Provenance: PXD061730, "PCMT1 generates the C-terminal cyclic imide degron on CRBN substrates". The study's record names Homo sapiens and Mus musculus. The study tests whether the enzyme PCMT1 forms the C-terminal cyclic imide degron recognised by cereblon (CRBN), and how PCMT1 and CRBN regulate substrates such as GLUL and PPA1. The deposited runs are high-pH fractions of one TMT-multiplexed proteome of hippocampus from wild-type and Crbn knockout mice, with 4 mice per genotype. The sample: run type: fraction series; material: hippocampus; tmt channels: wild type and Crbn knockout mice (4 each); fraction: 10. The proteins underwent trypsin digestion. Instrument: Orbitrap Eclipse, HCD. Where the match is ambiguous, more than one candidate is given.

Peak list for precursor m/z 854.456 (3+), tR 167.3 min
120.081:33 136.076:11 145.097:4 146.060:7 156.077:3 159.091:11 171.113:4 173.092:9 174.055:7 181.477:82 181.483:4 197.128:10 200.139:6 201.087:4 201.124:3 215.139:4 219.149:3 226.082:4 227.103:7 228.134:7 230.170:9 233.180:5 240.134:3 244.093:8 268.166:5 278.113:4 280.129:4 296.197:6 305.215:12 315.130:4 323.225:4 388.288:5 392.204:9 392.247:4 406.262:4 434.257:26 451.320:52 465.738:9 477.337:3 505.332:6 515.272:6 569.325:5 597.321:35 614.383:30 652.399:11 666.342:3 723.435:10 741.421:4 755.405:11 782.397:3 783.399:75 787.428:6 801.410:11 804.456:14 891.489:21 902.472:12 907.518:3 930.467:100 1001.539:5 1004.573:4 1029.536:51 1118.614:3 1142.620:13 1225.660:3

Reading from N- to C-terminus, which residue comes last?
The residue is lysine (K).

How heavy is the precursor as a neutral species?
2560.346 Da, which is the difference m/z − 1.00728 multiplied by 3.

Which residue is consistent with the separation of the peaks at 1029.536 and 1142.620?
The distance between the peaks is 113.084, which fits the residue mass of leucine or isoleucine (L/I), 113.084.

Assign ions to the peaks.
451.32 -> y1+, 614.38 -> y2+, 804.46 -> y3+, 891.49 -> y4+, 1004.57 -> y5+, 1118.61 -> y6+, 434.26 -> b1+, 597.32 -> b2+, 783.40 -> b3+, 930.47 -> b4+, 1029.54 -> b5+, 1142.62 -> b6+, 787.43 -> y3-NH3+, 1225.66 -> b7-H2O+, 406.26 -> a1+, 569.33 -> a2+, 755.41 -> a3+, 902.47 -> a4+, 1001.54 -> a5+, 145.10 -> int TA-CO, 173.09 -> int TA, 197.13 -> int LT-H2O, 200.14 -> int NL-CO, 201.09 -> int AE, 201.12 -> int LS, 215.14 -> int LT, 226.08 -> int EN-H2O, 228.13 -> int NL, 244.09 -> int EN, 278.11 -> int SW[Trp->Kynurenin], 315.13 -> int AEN, 120.08 -> immonium F, 136.08 -> immonium Y, 159.09 -> immonium W, 305.22 -> tag ion

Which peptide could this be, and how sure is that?
[TMTpro]-EYWFVLTAENLSW[Trp->Kynurenin]YK[TMTpro]
ID confidence: 0.90

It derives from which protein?
Dynamin-1 (DNM1, Q05193, Homo sapiens), residues 540 to 554 (not unique: other genes encoding it, 1).